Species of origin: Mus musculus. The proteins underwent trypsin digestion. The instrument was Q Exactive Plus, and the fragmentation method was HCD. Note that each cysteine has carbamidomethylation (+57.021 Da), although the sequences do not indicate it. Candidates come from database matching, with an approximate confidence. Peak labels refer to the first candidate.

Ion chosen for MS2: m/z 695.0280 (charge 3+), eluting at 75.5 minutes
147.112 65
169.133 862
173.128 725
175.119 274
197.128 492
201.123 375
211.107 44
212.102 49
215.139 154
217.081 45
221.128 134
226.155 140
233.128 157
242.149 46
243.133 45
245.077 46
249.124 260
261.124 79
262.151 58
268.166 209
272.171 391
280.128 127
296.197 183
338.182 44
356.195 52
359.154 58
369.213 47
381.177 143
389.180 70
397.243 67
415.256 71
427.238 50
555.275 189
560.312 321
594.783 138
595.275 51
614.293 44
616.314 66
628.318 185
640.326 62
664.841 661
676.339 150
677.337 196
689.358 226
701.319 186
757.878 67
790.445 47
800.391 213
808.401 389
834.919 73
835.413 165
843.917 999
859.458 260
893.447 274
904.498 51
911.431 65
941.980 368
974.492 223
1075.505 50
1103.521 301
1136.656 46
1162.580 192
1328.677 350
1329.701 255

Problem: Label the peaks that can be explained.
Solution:
175.119: y1 +R
262.151: y2 +S
560.312: y5 +GQI
689.358: y6 +E
859.458: y8 +GL
974.492: y9 +D
1103.521: y10 +E
616.314: y11 2+ +K
1328.677: y12 +P
664.841: y12 2+
757.878: y14 2+ +GE
808.401: y15 2+ +T
843.917: y16 2+ +A
893.447: y17 2+ +V
941.980: y18 2+ +P
628.318: y18 3+
201.123: b2 +SL
397.243: b4 +PV
834.919: y16-H2O 2+
835.413: y16-NH3 2+
173.128: a2
169.133: internal-PV-CO
197.128: internal-PV
215.139: internal-LE-CO
217.081: internal-ED-CO
226.155: internal-PK
242.149: internal-QI
243.133: internal-LE
245.077: internal-ED
268.166: internal-PVA
359.154: internal-ATGE
369.213: internal-PVAT
555.275: internal-PVATGE
640.326: internal-PKEDGL

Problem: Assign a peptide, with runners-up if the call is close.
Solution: SLPVATGEPKEDGLEGQISR - confident, 99%